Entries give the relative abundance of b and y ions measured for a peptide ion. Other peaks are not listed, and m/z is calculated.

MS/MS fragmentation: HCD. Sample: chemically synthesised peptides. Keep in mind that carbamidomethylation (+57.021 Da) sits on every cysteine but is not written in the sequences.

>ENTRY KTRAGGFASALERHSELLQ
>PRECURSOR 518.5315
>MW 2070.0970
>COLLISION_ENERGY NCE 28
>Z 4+
m/z	Abund	label
147.076	63	y1
260.160	14	y2
395.222	1	b8^2
438.738	1	b9^2
474.257	3	b10^2
494.936	2	b14^3
523.946	5	b15^3
530.799	1	b11^2
566.961	80	b16^3
589.319	2	y5
595.320	24	b12^2
604.655	100	b17^3
642.350	23	b18^3
648.341	4	y18^3
673.370	1	b13^2
741.900	1	b14^2
849.937	11	b16^2
906.479	14	b17^2

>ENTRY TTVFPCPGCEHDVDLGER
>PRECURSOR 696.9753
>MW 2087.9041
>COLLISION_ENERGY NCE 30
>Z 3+
m/z	Abund	label
175.119	2	y1
203.103	19	b2
302.171	15	b3
361.183	3	y3
449.239	4	b4
474.267	19	y4
589.294	4	y5
615.264	2	y10^2
643.775	6	y11^2
688.362	8	y6
692.302	93	y12^2
772.317	24	y13^2
803.389	7	y7
820.843	100	y14^2
894.377	38	y15^2
940.448	6	y8
943.912	4	y16^2
1069.491	3	y9
1229.521	2	y10
1286.543	2	y11
1383.596	22	y12

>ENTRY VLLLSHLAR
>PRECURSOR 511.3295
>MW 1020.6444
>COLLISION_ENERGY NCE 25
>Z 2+
m/z	Abund	label
175.119	5	y1
213.160	77	b2
246.156	7	y2
292.169	5	y5^2
326.244	45	b3
348.711	13	y6^2
359.240	7	y3
405.253	100	y7^2
439.328	6	b4
461.795	47	y8^2
496.299	21	y4
526.360	2	b5
583.331	71	y5
663.419	2	b6
696.415	62	y6
776.503	3	b7
809.499	74	y7
847.540	2	b8
922.583	4	y8

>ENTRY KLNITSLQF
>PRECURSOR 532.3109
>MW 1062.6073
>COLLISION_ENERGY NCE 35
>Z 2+
m/z	Abund	label
166.086	100	y1
242.186	5	b2
294.145	8	y2
356.229	2	b3
469.313	8	b4
494.261	2	y4
570.361	4	b5
657.393	17	b6
770.477	16	b7
898.536	15	b8